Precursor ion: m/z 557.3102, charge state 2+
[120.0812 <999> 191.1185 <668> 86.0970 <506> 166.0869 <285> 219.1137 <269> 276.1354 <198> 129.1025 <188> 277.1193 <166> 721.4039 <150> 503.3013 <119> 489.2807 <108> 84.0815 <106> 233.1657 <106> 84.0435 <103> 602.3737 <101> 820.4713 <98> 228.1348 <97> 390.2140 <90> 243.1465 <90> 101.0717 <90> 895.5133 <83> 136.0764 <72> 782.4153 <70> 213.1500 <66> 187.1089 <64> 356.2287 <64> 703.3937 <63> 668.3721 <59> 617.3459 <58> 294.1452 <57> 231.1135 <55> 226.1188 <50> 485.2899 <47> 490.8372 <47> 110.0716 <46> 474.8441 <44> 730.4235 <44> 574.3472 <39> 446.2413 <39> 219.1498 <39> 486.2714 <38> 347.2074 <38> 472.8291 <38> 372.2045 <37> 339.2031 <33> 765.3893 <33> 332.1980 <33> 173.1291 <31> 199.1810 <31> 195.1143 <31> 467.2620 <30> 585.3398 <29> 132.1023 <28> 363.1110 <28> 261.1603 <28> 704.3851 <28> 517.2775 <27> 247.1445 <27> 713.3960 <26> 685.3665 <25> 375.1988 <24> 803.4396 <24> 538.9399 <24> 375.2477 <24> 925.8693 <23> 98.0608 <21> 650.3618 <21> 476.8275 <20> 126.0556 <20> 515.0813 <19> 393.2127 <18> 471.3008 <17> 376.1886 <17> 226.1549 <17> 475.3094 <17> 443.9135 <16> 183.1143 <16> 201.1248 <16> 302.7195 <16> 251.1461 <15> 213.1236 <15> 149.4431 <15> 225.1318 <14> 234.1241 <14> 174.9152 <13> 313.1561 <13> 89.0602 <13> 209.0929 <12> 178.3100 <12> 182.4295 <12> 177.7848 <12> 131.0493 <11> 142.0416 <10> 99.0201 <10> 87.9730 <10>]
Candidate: AFINKFVQF
How sure: secure
Could also be: n/a
Modified residues: none
Intensity explained: 72%
Backbone bonds with an ion: 6 of 8
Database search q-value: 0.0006
From protein: Integrator complex subunit 1 (INTS1, Q8N201)
Protein positions: 1954-1962
Organism: Homo sapiens
Precursor neutral mass: 1112.606 Da
Residues whose order the peaks leave open: A1-F2, K5-F6
Peak assignments:
imm(Q-NH3) 84.04
imm(K-NH3) 84.08
imm(L/I) 86.10
imm(Q) 101.07
imm(F) 120.08
y1+ 166.09
a2+ 191.12
b2+ 219.11
internal FV-CO 219.15
internal IN 228.13
internal FI-CO 233.17
internal NK 243.15
internal FV 247.14
internal FI 261.16
y2-H2O+ 276.14
y2-NH3+ 277.12
y2+ 294.15
b3+ 332.20
internal INK 356.23
y3-NH3+ 376.19
internal NKF 390.21
y3+ 393.21
b4+ 446.24
internal NKFV 489.28
internal FINK 503.30
y5+ 668.37
b6-H2O+ 703.39
b6-NH3+ 704.39
b6+ 721.40
y6-NH3+ 765.39
y6+ 782.42
b7-NH3+ 803.44
b7+ 820.47
y7+ 895.51

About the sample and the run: Derived from Homo sapiens. Sample details: extract: MHC class I immunoprecipitated peptides. The analysis was done without digesting the sample with a protease. The data come from orbitrap.